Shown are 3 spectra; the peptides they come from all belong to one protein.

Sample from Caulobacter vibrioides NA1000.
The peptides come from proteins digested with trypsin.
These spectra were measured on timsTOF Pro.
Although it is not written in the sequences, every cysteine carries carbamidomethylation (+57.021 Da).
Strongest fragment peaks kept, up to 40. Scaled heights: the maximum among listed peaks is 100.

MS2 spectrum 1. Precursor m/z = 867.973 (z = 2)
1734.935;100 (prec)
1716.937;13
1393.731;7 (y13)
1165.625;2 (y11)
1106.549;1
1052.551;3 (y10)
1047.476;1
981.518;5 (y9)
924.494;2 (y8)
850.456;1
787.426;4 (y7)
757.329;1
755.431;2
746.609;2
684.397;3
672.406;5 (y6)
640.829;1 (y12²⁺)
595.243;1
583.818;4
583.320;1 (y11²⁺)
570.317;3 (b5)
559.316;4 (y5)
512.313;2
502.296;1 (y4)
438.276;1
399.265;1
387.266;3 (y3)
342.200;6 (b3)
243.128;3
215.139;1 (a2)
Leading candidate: ELVIDLAGHDIGDVIR
Certainty: very strong, 99%

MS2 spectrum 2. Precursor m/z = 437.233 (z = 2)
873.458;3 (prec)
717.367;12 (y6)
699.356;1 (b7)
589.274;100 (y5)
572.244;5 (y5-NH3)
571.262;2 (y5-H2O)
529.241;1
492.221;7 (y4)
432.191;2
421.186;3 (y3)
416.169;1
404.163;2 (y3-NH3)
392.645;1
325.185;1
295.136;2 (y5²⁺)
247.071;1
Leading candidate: GVKPAMDR
Certainty: very strong, 99%

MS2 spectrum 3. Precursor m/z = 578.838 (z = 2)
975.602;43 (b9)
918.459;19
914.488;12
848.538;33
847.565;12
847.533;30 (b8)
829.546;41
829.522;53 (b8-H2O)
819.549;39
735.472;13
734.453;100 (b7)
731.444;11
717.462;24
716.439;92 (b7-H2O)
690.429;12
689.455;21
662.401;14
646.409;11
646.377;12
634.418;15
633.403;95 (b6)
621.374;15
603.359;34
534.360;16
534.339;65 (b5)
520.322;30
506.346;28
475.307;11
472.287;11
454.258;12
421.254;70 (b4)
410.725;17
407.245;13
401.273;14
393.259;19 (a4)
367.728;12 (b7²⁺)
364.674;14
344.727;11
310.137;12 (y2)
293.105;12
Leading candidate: LLGHLVTLQY
Certainty: very strong, 99%

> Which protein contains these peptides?
Large ribosomal subunit protein bL25 (rplY, B8GZU9).

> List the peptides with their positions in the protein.
LLGHLVTLQY (58-67), ELVIDLAGHDIGDVIR (144-159), GVKPAMDR (168-175).

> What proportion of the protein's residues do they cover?
17% (34 of 197 residues).